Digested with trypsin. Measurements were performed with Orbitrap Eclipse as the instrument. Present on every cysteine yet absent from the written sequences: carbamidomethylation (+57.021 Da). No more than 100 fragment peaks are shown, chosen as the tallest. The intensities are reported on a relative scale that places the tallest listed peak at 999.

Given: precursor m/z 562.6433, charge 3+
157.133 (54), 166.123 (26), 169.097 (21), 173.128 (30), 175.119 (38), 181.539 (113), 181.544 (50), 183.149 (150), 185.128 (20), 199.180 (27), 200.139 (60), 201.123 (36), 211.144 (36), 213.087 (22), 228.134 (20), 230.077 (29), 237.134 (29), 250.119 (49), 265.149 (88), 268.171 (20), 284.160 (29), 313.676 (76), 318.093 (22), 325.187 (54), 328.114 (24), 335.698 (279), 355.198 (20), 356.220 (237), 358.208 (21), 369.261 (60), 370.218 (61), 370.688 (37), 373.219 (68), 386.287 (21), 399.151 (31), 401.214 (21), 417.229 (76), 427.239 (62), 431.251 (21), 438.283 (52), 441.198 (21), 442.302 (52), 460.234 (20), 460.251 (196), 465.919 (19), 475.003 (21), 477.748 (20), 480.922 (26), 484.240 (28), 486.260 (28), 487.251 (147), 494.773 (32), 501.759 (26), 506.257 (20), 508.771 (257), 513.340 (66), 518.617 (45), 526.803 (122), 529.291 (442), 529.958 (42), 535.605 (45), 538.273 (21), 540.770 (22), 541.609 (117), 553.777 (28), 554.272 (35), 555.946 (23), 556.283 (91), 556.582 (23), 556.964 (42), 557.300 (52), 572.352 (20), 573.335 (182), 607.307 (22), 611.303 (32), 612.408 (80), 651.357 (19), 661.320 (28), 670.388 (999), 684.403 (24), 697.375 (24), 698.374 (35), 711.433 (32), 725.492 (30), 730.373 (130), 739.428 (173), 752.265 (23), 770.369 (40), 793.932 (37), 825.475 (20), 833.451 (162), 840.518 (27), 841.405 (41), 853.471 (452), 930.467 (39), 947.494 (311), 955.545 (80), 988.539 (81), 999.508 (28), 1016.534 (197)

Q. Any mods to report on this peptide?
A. Modifications to report: none.

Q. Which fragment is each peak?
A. {"int LS-CO": 173.128, "y1": 175.119, "int PI-CO": 183.149, "int IN-CO": 200.139, "int LS": 201.123, "int PI": 211.144, "int IN": 228.134, "b4++": 265.149, "b5++": 313.676, "int PIN": 325.187, "y6++": 335.698, "b3": 369.261, "b6++": 370.218, "y3": 373.219, "y7++": 417.229, "b7++": 427.239, "y4": 460.251, "b8++": 508.771, "b4": 529.291, "prec-NH3+++": 556.964, "b9++": 557.300, "y5": 573.335, "y6": 670.388, "b12-NH3++": 697.375, "a6": 711.433, "b6": 739.428, "a7": 825.475, "y7": 833.451, "b7": 853.471, "y8-NH3": 930.467, "y8": 947.494, "a8": 988.539, "b8-NH3": 999.508, "b8": 1016.534}

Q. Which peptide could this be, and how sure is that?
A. RVLCPINYPLSPTR (prob. 99%)

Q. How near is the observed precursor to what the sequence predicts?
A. The calculated m/z is 562.6434, so the error is -0.1 ppm.

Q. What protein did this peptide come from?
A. E3 ubiquitin-protein ligase TRIM47 (TRIM47, Q96LD4), residues 451 to 464.

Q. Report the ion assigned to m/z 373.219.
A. The peak at m/z 373.219 is y3: the last 3 residues (PTR), charge 1+.